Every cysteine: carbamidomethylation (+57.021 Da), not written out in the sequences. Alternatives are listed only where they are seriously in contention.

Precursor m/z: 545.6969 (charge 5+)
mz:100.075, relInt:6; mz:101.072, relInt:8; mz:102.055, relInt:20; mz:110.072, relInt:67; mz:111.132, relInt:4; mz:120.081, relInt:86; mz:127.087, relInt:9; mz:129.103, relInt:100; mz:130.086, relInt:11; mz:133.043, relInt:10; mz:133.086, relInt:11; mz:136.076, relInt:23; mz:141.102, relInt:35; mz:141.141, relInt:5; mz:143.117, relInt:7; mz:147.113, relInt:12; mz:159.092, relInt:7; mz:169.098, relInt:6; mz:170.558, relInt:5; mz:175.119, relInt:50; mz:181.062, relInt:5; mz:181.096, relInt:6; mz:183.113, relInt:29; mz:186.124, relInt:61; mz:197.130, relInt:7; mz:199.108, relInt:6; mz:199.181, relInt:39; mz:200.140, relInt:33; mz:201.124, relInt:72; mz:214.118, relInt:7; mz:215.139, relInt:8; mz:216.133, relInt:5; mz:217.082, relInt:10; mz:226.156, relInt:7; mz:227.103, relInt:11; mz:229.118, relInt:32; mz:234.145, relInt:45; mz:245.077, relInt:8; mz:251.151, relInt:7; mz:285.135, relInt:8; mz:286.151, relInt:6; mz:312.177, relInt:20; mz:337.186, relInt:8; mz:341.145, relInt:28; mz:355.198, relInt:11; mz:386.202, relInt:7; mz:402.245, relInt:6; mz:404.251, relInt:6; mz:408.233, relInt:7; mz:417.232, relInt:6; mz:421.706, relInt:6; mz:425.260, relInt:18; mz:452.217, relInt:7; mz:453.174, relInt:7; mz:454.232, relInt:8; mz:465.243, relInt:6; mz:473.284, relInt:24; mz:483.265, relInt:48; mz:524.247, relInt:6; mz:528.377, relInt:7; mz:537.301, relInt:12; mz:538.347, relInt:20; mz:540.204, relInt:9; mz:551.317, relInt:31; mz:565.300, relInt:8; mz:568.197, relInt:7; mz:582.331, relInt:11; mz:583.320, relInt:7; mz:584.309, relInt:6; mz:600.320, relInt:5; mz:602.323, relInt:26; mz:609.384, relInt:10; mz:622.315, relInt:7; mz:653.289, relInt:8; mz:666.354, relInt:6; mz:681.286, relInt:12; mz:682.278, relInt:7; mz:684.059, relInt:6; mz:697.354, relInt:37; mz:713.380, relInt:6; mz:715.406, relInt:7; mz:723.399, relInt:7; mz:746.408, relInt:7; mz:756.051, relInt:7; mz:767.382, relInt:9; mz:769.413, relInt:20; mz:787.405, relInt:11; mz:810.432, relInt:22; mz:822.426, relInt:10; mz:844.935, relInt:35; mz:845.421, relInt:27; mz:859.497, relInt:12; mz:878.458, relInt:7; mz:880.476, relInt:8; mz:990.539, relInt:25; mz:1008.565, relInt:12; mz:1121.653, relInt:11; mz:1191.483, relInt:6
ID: DLKPENILLDEEGHIKITDFGLSK
Estimated probability: 50%
Alternative assignments: DLKPENILLDEEGHIKLTDFGLSK (50%)
Mass alone cannot separate the I and L versions.
Peak labels under the best match: 102.055 immonium E, 110.072 immonium H, 120.081 immonium F, 129.103 y1-H2O, 130.086 y1-NH3, 147.113 y1, 201.124 a2, 216.133 y2-H2O, 229.118 b2, 234.145 y2, 337.186 int(KPE-H2O), 341.145 int(PEN), 355.198 int(KPE), 404.251 y4, 453.174 int(EEGH), 454.232 int(PENI), 551.317 y5, 565.300 b5-H2O, 583.320 b5, 666.354 y6, 697.354 b6, 767.382 y7, 787.405 y14++, 810.432 b7, 844.935 y15++, 880.476 y8, 1008.565 y9, 1121.653 y10

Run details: The sample under study is from Homo sapiens. Sample details: material: peripheral blood mononuclear cells; treatment: inflammatory stimulation; extract: cytoplasmic protein fraction; method: Q Exactive, shotgun LC-MS/MS. Digestion: trypsin. Ion dissociation was performed by HCD.